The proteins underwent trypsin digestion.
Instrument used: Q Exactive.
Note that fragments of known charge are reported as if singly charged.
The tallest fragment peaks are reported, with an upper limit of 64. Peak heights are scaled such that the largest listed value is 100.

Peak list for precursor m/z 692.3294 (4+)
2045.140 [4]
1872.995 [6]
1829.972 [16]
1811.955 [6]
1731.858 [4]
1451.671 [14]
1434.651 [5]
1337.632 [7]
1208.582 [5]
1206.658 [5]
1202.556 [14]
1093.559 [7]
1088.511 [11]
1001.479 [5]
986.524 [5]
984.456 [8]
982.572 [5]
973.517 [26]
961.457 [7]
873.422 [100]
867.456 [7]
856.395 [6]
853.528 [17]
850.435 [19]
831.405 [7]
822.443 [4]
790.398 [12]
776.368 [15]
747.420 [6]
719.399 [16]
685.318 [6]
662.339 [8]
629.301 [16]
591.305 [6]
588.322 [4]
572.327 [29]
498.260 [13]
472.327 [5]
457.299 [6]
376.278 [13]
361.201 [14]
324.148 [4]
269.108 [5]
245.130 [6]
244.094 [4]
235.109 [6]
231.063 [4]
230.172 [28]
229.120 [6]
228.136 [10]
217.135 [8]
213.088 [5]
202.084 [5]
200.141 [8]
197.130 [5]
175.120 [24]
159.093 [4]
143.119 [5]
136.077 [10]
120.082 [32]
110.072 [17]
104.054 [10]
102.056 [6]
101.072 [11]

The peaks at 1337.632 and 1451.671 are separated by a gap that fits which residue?
The step is 114.039; asparagine (N) has residue mass 114.043 and matches it.

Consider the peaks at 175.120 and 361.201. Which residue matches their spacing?
The gap equals 186.081 and corresponds to tryptophan (W), which has a residue mass of 186.079.

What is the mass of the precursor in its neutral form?
M = (m/z − 1.00728) × 4 = 2765.288 Da.

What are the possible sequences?
1. GGLDFMK[TMT6plex]DDENINSQPFMHWR 99%

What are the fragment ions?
{"imm. Q": 101.072, "imm. E": 102.056, "imm. M": 104.054, "imm. H": 110.072, "imm. F": 120.082, "imm. W": 159.093, "y1": 175.120, "a3": 200.141, "internal NS": 202.084, "internal PF-CO": 217.135, "b3": 228.136, "internal LD": 229.120, "cleaved tag": 230.172, "internal DD": 231.063, "internal EN": 244.094, "internal PF": 245.130, "internal MH": 269.108, "internal HW": 324.148, "y2": 361.201, "y3": 498.260, "internal K[TMT6plex]DD": 588.322, "y4": 629.301, "y5": 776.368, "y6-NH3": 856.395, "y6": 873.422, "y7-NH3": 984.456, "y7": 1001.479, "y8": 1088.511, "b8": 1093.559, "y9": 1202.556, "b9": 1208.582, "b10": 1337.632, "b11-NH3": 1434.651, "b11": 1451.671}

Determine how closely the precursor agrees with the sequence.
Calculated m/z: 692.3296; error: -0.3 ppm.

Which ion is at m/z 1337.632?
m/z 1337.632 corresponds to b10, i.e. the first 10 residues (GGLDFMKDDE), charge 1+.

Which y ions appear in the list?
y1, y2, y3, y4, y5, y6, y7, y8 and y9.